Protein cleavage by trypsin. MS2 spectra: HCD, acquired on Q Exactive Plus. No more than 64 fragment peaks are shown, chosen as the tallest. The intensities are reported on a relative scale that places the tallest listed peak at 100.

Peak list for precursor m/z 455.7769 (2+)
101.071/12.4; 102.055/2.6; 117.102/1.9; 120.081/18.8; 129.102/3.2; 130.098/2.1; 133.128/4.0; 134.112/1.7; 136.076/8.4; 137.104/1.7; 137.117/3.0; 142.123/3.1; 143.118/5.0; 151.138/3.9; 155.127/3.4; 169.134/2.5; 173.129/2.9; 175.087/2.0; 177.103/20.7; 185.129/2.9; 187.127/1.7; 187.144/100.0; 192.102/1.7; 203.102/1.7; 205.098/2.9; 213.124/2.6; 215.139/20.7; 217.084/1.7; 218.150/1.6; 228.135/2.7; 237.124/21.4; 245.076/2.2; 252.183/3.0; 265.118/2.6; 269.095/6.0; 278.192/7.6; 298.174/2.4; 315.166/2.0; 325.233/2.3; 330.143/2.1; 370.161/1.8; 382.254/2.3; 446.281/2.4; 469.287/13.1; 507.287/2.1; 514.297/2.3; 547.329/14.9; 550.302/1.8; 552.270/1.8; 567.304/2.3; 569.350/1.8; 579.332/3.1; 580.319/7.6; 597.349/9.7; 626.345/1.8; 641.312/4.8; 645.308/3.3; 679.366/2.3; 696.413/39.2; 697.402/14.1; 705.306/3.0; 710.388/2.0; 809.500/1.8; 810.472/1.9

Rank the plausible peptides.
TIVQSGGIK[Label:13C(6)15N(2)]
Estimated probability: 99%

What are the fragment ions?
101.071 [imm. Q] | 137.117 [y1-H2O] | 155.127 [y1] | 187.144 [a2] | 215.139 [b2] | 228.135 [int(VQ)] | 315.166 [int(VQS)] | 325.233 [y3] | 330.143 [int(QSGG)] | 382.254 [y4] | 469.287 [y5] | 579.332 [y6-H2O] | 580.319 [y6-NH3] | 597.349 [y6] | 696.413 [y7] | 809.500 [y8]

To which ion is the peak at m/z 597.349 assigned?
Assignment for m/z 597.349: y6, i.e. the last 6 residues (QSGGIK), charge 1+.

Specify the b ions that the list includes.
b2.

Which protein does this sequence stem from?
Rap1 GTPase-GDP dissociation stimulator 1 (RAP1GDS1, P52306), residues 485 to 493.

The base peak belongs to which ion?
That's a2 at m/z 187.144, in other words the first 2 residues (TI), charge 1+, minus CO.